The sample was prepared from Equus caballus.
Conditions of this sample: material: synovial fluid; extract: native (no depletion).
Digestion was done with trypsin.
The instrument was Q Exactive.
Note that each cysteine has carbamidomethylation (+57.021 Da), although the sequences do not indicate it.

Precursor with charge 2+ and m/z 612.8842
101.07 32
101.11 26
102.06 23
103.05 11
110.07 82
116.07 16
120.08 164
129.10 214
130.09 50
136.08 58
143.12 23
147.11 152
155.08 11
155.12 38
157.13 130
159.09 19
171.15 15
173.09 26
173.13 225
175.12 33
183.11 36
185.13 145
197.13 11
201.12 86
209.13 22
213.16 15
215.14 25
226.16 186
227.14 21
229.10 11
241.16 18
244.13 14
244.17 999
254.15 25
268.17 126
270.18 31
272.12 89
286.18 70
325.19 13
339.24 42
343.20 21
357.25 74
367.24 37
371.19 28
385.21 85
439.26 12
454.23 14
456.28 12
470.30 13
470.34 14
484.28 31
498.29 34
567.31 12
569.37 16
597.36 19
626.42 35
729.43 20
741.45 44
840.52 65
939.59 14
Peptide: LATVVDGVLLPK - near certain, 99%
Modifications: none
Molecular formula: C57H101N13O16
Calculated mass: 1223.7489 Da
Bonds covered: 9 of 11
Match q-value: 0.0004
Species: Equus caballus
Measured neutral mass: 1223.754 Da
Termini: one end was not made by the enzyme
Order not shown by the fragments: L1-A2, G7-V8
Assignments:
244.17 → y2
173.13 → internal-TV-CO
129.10 → y1-H2O
226.16 → y2-H2O
147.11 → y1
185.13 → b2
157.13 → a2
268.17 → b3-H2O
272.12 → internal-VDG
201.12 → internal-TV
385.21 → internal-DGVL
357.25 → y3
286.18 → b3
840.52 → y8
130.09 → y1-NH3
741.45 → y7
339.24 → y3-H2O
367.24 → b4-H2O
183.11 → internal-TV-H2O
626.42 → y6
270.18 → internal-GVL
371.19 → internal-VVDG
101.11 → imm. K
173.09 → internal-AT
227.14 → y2-NH3
213.16 → internal-VL
470.34 → y4
939.59 → y9
470.30 → y9^2
155.08 → internal-AT-H2O